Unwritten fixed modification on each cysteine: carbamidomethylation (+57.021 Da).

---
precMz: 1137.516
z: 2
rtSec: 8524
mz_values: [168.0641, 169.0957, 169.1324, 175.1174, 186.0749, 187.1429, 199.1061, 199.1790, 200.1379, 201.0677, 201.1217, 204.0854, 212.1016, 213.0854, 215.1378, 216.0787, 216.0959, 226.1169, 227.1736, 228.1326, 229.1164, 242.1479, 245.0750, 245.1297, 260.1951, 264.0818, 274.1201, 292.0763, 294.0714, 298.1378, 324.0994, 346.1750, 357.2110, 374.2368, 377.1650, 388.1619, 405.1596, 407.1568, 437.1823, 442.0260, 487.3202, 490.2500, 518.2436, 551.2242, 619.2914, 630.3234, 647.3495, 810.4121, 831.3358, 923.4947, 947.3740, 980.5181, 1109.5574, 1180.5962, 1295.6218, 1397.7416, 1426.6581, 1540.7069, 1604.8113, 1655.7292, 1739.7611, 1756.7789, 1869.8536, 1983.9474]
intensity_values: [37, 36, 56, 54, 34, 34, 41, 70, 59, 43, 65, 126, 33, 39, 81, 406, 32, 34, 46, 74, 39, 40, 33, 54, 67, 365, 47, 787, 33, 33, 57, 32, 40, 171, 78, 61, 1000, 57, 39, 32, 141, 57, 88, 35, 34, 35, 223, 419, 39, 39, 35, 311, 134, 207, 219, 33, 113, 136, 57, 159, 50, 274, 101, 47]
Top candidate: CMLLTDNMDAEGIYCLNLK (prob. 99%)
Formula: C95H156N24O32S4; Calculated mass: 2273.0200 Da; Bond coverage: 16 of 18; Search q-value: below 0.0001; Protein: Profilin (LOC115578193, A0A671WUP5); Species: Sparus aurata; Order taken from the database: C1-M2, L18-K19
Peaks accounted for: int LT-CO 187.14; int LL-CO 199.18; int LN-CO 200.14; int LT 215.14; int LL 227.17; int LN 228.13; int ML 245.13; y2 260.20; a2 264.08; int CL 274.12; b2 292.08; int YC 324.10; y3-NH3 357.21; y3 374.24; a3 377.17; int CLN 388.16; b3 405.16; int IYC 437.18; y4 487.32; a4 490.25; b4 518.24; int YCLN 551.22; b5 619.29; y5-NH3 630.32; y5 647.35; y6 810.41; b7-NH3 831.34; y7 923.49; y8 980.52; y9 1109.56; y10 1180.60; y11 1295.62; y12 1426.66; y13 1540.71; y14 1655.73; y15-NH3 1739.76; y15 1756.78; y16 1869.85

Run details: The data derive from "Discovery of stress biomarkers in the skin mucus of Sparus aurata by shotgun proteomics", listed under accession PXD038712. Source species: Sparus aurata. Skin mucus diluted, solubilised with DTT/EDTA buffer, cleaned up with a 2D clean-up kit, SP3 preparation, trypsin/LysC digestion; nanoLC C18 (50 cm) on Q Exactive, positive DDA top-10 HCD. Recorded for this sample: material: skin mucus; treatment: hypoxia. Proteolytic enzyme: trypsin. Instrument for these spectra: Q Exactive.